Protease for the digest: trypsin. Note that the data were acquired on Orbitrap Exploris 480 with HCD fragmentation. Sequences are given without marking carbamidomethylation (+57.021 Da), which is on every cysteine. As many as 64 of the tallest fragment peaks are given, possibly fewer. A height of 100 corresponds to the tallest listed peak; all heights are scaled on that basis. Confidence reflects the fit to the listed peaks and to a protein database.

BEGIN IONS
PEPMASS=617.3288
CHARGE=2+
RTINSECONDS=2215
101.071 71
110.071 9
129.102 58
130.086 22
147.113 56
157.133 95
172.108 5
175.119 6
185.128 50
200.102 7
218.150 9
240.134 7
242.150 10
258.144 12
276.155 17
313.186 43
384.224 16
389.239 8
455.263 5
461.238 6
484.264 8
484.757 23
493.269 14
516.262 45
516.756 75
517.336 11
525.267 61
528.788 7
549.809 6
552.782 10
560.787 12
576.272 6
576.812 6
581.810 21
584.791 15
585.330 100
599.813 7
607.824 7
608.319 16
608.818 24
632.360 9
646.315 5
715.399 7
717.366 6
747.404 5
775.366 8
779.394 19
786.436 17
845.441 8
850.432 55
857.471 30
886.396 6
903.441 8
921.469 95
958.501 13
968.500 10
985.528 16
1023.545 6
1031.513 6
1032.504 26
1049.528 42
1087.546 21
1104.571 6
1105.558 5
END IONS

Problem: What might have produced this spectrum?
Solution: ALQAAM(ox)DKIEK
Confidence: 0.99

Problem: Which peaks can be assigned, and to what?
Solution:
m/z 585.330: prec-CH4SO++
m/z 157.133: a_2
m/z 921.469: y_8
m/z 516.756: y_9-NH3++
m/z 101.071: Imm-Q
m/z 525.267: y_9++
m/z 129.102: y_1-H2O
m/z 147.113: y_1
m/z 850.432: y_7
m/z 185.128: b_2
m/z 516.262: y_9-H2O++
m/z 313.186: b_3
m/z 1049.528: y_9
m/z 857.471: y_8-CH4SO
m/z 1032.504: y_9-NH3
m/z 608.818: prec-NH3++
m/z 130.086: y_1-NH3
m/z 1087.546: b_10
m/z 581.810: y_10++
m/z 779.394: y_6
m/z 276.155: y_2
m/z 786.436: y_7-CH4SO
m/z 608.319: prec-H2O++
m/z 384.224: b_4
m/z 985.528: y_9-CH4SO
m/z 493.269: y_9-CH4SO++
m/z 958.501: b_9
m/z 258.144: y_2-H2O
m/z 517.336: y_4
m/z 242.150: int(LQ)
m/z 632.360: y_5
m/z 389.239: y_3
m/z 200.102: int(QA)
m/z 715.399: y_6-CH4SO
m/z 1031.513: y_9-H2O
m/z 1023.545: b_10-CH4SO
m/z 549.809: y_10-CH4SO++
m/z 461.238: y_8++
m/z 455.263: b_5
m/z 172.108: int(QA-CO)

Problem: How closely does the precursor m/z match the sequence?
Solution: By calculation the m/z is 617.3290, which means an error of -0.3 ppm.

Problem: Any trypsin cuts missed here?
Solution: The number of missed sites is 1: after K8.